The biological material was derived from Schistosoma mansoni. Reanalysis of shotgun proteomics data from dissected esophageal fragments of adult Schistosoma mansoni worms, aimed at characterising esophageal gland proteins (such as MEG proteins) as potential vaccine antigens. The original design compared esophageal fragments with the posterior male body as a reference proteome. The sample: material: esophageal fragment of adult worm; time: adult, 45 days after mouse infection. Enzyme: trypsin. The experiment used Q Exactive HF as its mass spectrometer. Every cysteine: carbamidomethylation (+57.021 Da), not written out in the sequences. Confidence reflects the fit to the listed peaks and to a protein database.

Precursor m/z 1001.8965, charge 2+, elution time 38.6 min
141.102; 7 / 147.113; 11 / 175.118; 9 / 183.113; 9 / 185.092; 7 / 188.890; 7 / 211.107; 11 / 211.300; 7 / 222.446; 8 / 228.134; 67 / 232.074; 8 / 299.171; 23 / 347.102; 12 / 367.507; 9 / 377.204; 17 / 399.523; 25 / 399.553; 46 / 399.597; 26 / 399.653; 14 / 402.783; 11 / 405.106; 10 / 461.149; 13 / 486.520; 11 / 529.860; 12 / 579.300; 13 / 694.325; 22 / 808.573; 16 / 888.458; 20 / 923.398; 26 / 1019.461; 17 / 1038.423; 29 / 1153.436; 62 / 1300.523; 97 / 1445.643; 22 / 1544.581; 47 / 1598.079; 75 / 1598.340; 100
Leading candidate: INACDEFDDNDDTTTEK (0.99)
Mods: only the fixed ones | Monoisotopic mass: 2001.7746 Da | Precursor mass error: +1.9 ppm | Backbone bonds with an ion: 11 of 16 | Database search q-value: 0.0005 | Measured neutral mass: 2001.778 Da
Peak labels:
141.102; 7 [?] / 147.113; 11 [y1] / 175.118; 9 [?] / 183.113; 9 [?] / 185.092; 7 [?] / 188.890; 7 [?] / 211.107; 11 [b2-NH3] / 211.300; 7 [?] / 222.446; 8 [?] / 228.134; 67 [b2] / 232.074; 8 [internal AC] / 299.171; 23 [b3] / 347.102; 12 [internal ACD] / 367.507; 9 [?] / 377.204; 17 [y3] / 399.523; 25 [?] / 399.553; 46 [?] / 399.597; 26 [?] / 399.653; 14 [?] / 402.783; 11 [?] / 405.106; 10 [internal CDE] / 461.149; 13 [?] / 486.520; 11 [?] / 529.860; 12 [?] / 579.300; 13 [y5] / 694.325; 22 [y6] / 808.573; 16 [?] / 888.458; 20 [?] / 923.398; 26 [y8] / 1019.461; 17 [?] / 1038.423; 29 [y9] / 1153.436; 62 [y10] / 1300.523; 97 [y11] / 1445.643; 22 [?] / 1544.581; 47 [y13] / 1598.079; 75 [?] / 1598.340; 100 [?]